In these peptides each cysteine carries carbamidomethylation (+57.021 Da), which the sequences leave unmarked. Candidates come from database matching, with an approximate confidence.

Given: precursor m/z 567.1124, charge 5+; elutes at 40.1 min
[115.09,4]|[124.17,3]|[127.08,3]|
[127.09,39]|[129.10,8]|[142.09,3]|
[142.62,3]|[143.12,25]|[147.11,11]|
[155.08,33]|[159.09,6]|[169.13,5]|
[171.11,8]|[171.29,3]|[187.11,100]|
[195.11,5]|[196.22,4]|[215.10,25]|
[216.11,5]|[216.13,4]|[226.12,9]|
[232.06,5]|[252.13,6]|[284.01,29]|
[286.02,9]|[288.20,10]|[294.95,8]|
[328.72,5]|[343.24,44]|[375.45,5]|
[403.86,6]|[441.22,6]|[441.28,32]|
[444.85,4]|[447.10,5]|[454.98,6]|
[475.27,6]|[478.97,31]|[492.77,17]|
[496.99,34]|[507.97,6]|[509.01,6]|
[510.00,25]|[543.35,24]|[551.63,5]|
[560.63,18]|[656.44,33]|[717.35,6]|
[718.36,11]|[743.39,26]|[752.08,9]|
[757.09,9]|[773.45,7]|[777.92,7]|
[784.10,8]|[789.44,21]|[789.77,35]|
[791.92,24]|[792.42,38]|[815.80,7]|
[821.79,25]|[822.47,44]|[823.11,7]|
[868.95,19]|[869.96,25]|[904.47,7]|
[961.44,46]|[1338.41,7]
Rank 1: DVGPPPPVSKPSEPRPSPEPQISIPVK, 0.90
PTMs: none
Mass error: +1.0 ppm
Explained intensity: 35%
Protein: Pyruvate dehydrogenase protein X component, mitochondrial (PDHX, O00330)
Position in protein: 146-172
Protein's organism: Homo sapiens
Order taken from the database: D1-V2, G3-P4, P7-E19, P20-Q21, S23-I24, P25-V26
Assigned peaks: 147.11 -> y1, 343.24 -> y3, 543.35 -> y5, 656.44 -> y6, 328.72 -> y6 2+, 441.28 -> y8 2+, 757.09 -> y21 3+, 789.44 -> y22 3+, 821.79 -> y23 3+, 215.10 -> b2, 129.10 -> y1-H2O, 187.11 -> a2, 252.13 -> int GPP, 789.77 -> y22 3+ iso1

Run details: Sample source (organism): Homo sapiens. The peptides come from proteins digested with trypsin. Peptide fragmentation: HCD.